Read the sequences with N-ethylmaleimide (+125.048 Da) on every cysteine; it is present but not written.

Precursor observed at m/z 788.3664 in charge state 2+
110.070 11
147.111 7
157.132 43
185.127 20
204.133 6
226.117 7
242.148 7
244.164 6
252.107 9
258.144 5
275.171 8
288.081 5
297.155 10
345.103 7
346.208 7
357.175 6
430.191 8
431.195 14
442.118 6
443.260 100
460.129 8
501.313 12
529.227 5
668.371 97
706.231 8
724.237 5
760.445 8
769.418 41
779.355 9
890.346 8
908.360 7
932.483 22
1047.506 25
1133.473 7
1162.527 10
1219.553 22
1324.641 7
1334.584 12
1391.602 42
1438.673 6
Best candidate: ALGDGDDYTPQPAQK (confidence 99%)
Chemical formula: C67H102N18O26
Monoisotopic mass: 1574.7213 Da
Mass error: -1.9 ppm
Intensity explained: 82%
Bond coverage: 12 of 14
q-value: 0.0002
Specificity: one end was not made by the enzyme
Order taken from the database: A1-L2, P10-Q11
Assignments: 147.111 -> y1 | 275.171 -> y2 | 346.208 -> y3 | 443.260 -> y4 | 668.371 -> y6 | 769.418 -> y7 | 932.483 -> y8 | 1047.506 -> y9 | 1162.527 -> y10 | 1219.553 -> y11 | 1334.584 -> y12 | 1391.602 -> y13 | 185.127 -> b2 | 242.148 -> b3 | 357.175 -> b4 | 529.227 -> b6 | 908.360 -> b9 | 1133.473 -> b11 | 258.144 -> y2-NH3 | 890.346 -> b9-H2O | 157.132 -> a2 | 779.355 -> parent-H2O++ | 226.117 -> int(PQ) | 288.081 -> int(DGD) | 297.155 -> int(QPA) | 345.103 -> int(GDGD)

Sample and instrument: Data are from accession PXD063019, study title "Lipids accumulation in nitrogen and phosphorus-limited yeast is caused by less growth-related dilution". The study covers Yarrowia lipolytica and Rhodotorula toruloides. Sample details: strain: IFO0880; material: cells; method: label-free data-dependent acquisition, Orbitrap Fusion Lumos. The proteins had been digested by trypsin. Ion dissociation was performed by HCD.